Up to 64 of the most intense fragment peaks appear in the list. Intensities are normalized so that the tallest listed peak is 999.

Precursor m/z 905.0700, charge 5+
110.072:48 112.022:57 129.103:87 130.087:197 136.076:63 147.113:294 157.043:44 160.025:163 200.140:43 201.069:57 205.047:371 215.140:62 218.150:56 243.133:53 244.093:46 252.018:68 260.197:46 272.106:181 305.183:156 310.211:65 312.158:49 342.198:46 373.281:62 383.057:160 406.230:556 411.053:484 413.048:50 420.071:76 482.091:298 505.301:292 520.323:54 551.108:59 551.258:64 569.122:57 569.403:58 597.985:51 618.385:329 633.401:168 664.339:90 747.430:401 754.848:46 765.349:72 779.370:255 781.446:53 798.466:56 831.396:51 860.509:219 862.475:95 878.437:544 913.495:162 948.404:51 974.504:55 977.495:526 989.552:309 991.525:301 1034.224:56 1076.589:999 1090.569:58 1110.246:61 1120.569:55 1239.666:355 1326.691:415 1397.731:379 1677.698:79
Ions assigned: 1076.589 is y10+, 406.230 is y4+, 1326.691 is y12+, 747.430 is y7+, 1397.731 is y13+, 1239.666 is y11+, 618.385 is y6+, 989.552 is y9+, 147.113 is y1+, 505.301 is y5+, 779.370 is y14++, 860.509 is y8+, 130.087 is y1-NH3+, 305.183 is y3+, 129.103 is y1-H2O+, 136.076 is immonium Y, 215.140 is internal LT, 1090.569 is b18++, 218.150 is y2+, 243.133 is internal LE, 244.093 is internal QD, 200.140 is y2-H2O+
Interpretation: [+42.0106]-VPC[+57.0215]QTQDRDALRLTLEQIDLIRRMC[+57.0215]ASYSELELVTSAK (90%)
Mass error: +6.9 ppm | Intensity explained: 52% | Protein: Dipeptidase 2 (DPEP2, Q9H4A9) | Position in protein: 136-173 | Residues whose order the peaks leave open: V1-I18, D19-M24

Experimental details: Sample source (organism): Homo sapiens. Fragmentation by HCD.